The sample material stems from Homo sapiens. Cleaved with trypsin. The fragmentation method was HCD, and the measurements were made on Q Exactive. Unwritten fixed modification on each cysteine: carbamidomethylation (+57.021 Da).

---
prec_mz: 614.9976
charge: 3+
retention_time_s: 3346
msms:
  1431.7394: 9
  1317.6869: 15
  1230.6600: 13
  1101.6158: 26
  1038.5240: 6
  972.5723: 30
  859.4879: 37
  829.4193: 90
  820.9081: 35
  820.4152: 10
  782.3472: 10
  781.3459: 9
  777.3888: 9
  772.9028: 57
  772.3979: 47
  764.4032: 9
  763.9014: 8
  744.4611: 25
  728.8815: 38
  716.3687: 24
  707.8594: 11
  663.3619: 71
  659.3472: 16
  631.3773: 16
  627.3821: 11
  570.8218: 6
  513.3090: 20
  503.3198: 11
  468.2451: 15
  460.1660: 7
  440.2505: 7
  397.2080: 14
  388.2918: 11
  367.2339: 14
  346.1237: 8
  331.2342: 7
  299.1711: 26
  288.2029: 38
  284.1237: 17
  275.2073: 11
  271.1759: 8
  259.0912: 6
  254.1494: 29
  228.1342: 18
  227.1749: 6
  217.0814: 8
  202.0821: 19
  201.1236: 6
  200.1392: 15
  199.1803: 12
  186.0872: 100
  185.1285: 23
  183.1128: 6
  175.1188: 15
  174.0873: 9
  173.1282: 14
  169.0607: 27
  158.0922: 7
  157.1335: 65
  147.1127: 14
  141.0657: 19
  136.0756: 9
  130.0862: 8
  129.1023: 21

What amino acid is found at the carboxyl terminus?
K, lysine.

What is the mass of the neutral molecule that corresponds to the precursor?
Neutral mass = 3 × (m/z − 1.00728) = 1841.971 Da.

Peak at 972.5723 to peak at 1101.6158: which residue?
The gap equals 129.0435 and corresponds to glutamate (E), which has a residue mass of 129.0426.

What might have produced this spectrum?
ANILNSEELDIQDLKK
Confidence: 99%

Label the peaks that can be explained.
186.0872 b2, 859.4879 y7, 972.5723 y8, 169.0607 b2-NH3, 299.1711 b3, 1101.6158 y9, 744.4611 y6, 716.3687 y12++, 129.1023 y1-H2O, 659.3472 y11++, 631.3773 y5, 1317.6869 y11, 147.1127 y1, 1230.6600 y10, 707.8594 y12-NH3++, 503.3198 y4, 275.2073 y2, 388.2918 y3, 764.4032 y13-NH3++, 1431.7394 y12, 763.9014 y13-H2O++, 271.1759 a3, 346.1237 SEE internal, 130.0862 y1-NH3, 158.0922 a2, 460.1660 NSEE internal

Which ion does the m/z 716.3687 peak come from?
The annotation at m/z 716.3687 is y12++, which stands for the last 12 residues (NSEELDIQDLKK), charge 2+.

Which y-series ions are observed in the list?
y1, y2, y3, y4, y5, y6, y7, y8, y9, y10, y11 and y12.

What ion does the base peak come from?
The peak at m/z 186.0872 is the ion b2, which here means the first 2 residues (AN), charge 1+.